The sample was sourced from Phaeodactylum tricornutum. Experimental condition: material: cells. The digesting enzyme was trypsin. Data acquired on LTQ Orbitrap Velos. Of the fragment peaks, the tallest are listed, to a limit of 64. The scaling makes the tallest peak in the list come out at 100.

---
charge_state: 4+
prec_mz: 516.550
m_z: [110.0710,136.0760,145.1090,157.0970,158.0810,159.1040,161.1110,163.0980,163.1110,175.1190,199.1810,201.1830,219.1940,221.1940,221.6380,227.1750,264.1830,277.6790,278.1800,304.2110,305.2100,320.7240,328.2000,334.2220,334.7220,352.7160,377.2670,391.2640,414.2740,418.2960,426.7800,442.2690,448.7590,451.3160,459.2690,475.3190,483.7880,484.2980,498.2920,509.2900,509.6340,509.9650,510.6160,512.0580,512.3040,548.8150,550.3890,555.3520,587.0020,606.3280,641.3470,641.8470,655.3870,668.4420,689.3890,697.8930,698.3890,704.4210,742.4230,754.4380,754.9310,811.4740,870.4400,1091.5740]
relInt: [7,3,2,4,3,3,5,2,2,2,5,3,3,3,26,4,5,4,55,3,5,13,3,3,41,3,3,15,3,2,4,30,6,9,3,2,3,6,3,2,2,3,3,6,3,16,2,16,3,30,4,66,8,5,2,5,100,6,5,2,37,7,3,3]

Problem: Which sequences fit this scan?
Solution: {"(itraq8)-HLILADTVSSDRK(itraq8)": "good"}

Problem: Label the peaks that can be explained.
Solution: 110.0710 Imm-H; 199.1810 int LI-CO; 221.6380 b1^2; 227.1750 int LI; 278.1800 b2^2; 304.2110 y2^2; 305.2100 tag ion; 334.7220 b3^2; 352.7160 y3-H2O^2; 391.2640 b4^2; 414.2740 a1; 426.7800 b5^2; 442.2690 b1; 448.7590 y5^2; 451.3160 y1; 484.2980 b6^2; 498.2920 y6^2; 512.0580 precursor-H2O^4; 512.3040 precursor-NH3^4; 548.8150 y7^2; 555.3520 b2; 606.3280 y8^2; 641.8470 y9^2; 668.4420 b3; 689.3890 y10-H2O^2; 698.3890 y10^2; 754.9310 y11^2; 811.4740 y12^2

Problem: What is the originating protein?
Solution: CBS domain-containing protein (PHATRDRAFT_37368, B7G2W3), residues 210 to 222.

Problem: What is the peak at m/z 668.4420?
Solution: You are looking at b3 at m/z 668.4420, which corresponds to the first 3 residues (HLI), charge 1+.